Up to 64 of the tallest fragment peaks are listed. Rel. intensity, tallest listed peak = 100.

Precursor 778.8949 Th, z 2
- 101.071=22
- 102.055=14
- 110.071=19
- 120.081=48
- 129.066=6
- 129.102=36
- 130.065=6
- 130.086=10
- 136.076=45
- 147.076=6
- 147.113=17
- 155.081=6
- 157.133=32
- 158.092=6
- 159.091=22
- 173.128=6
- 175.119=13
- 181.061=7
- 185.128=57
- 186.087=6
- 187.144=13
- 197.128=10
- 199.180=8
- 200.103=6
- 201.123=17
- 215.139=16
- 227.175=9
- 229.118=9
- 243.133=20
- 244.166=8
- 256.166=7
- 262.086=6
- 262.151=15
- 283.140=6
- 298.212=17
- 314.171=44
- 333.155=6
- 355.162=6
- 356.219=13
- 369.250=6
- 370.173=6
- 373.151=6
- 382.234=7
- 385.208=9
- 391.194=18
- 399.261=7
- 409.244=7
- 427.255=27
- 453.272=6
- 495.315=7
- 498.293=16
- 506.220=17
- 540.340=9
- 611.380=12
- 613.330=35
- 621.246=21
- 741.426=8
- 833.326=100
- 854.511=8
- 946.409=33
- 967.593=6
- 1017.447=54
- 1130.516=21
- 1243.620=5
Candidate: ALELLALPDDDESR
Probability: 99%
Could also be: none close
Modified residues: none | Calculated mass: 1555.7730 Da | Precursor error: +1.5 ppm | Share of listed intensity explained: 54% | Protein match: 18S rRNA (guanine-N(7))-methyltransferase (Dmel\CG10903, Q9VHW6) | Position in protein: 40-53 | Measured neutral mass: 1555.775 Da
Interpreted peaks:
- 101.071=22 (?)
- 102.055=14 (imm(E))
- 110.071=19 (?)
- 120.081=48 (?)
- 129.066=6 (?)
- 129.102=36 (?)
- 130.065=6 (?)
- 130.086=10 (?)
- 136.076=45 (?)
- 147.076=6 (?)
- 147.113=17 (?)
- 155.081=6 (?)
- 157.133=32 (a2)
- 158.092=6 (y1-NH3)
- 159.091=22 (?)
- 173.128=6 (?)
- 175.119=13 (y1)
- 181.061=7 (?)
- 185.128=57 (b2)
- 186.087=6 (?)
- 187.144=13 (?)
- 197.128=10 (?)
- 199.180=8 (internal-LL-CO)
- 200.103=6 (?)
- 201.123=17 (?)
- 215.139=16 (internal-LE-CO)
- 227.175=9 (internal-LL)
- 229.118=9 (?)
- 243.133=20 (internal-LE)
- 244.166=8 (?)
- 256.166=7 (?)
- 262.086=6 (?)
- 262.151=15 (y2)
- 283.140=6 (?)
- 298.212=17 (internal-LLA)
- 314.171=44 (b3)
- 333.155=6 (?)
- 355.162=6 (?)
- 356.219=13 (internal-LEL)
- 369.250=6 (?)
- 370.173=6 (?)
- 373.151=6 (?)
- 382.234=7 (?)
- 385.208=9 (?)
- 391.194=18 (y3)
- 399.261=7 (a4)
- 409.244=7 (b4-H2O)
- 427.255=27 (b4)
- 453.272=6 (?)
- 495.315=7 (?)
- 498.293=16 (?)
- 506.220=17 (y4)
- 540.340=9 (b5)
- 611.380=12 (b6)
- 613.330=35 (?)
- 621.246=21 (y5)
- 741.426=8 (?)
- 833.326=100 (y7)
- 854.511=8 (?)
- 946.409=33 (y8)
- 967.593=6 (?)
- 1017.447=54 (y9)
- 1130.516=21 (?)
- 1243.620=5 (y11)

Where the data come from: Organism of origin: Drosophila melanogaster. The protein sample was treated with trypsin for digestion. The measurements used Q Exactive as the mass spectrometer and HCD for fragmentation.